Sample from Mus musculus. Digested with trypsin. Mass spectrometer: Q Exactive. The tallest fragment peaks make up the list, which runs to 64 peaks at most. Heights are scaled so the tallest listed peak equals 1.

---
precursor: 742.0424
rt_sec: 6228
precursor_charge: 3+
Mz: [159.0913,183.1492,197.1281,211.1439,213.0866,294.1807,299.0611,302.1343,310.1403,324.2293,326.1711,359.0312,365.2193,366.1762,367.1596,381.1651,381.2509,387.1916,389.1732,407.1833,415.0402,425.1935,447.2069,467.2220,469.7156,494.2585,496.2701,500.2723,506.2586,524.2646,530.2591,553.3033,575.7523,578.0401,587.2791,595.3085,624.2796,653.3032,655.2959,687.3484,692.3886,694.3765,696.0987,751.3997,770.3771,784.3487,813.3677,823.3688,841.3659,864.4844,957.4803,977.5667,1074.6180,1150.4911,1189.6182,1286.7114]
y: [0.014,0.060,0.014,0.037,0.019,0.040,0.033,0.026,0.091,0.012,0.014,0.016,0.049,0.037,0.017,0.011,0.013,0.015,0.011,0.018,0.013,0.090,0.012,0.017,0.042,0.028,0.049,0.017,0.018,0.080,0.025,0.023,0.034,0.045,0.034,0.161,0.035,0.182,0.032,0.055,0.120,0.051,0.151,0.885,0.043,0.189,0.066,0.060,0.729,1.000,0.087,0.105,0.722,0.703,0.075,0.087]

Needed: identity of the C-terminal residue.
That is lysine (K).

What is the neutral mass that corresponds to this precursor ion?
2223.105 Da. Working: subtract the proton mass 1.00728 from the m/z, then multiply by 3.

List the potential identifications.
WTHVEMGPPDPILGVTEAFK (prob. 99%)

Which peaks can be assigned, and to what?
159.0913 → immonium W
183.1492 → PI-28 internal
211.1439 → PI internal
213.0866 → PD internal
294.1807 → y2
302.1343 → TEA internal
310.1403 → PPD internal
324.2293 → PIL internal
326.1711 → DPI internal
365.2193 → y3
366.1762 → HVE internal
367.1596 → GPPD internal
381.2509 → PILG internal
407.1833 → b3-18
425.1935 → b3
467.2220 → THVE internal
469.7156 → b8^2
494.2585 → y4
496.2701 → a4
524.2646 → b4
575.7523 → b10^2
595.3085 → y5
624.2796 → b11^2
653.3032 → b5
692.3886 → y13^2
694.3765 → y6
751.3997 → y7
784.3487 → b6
813.3677 → a7
841.3659 → b7
864.4844 → y8
977.5667 → y9
1074.6180 → y10
1150.4911 → b10
1286.7114 → y12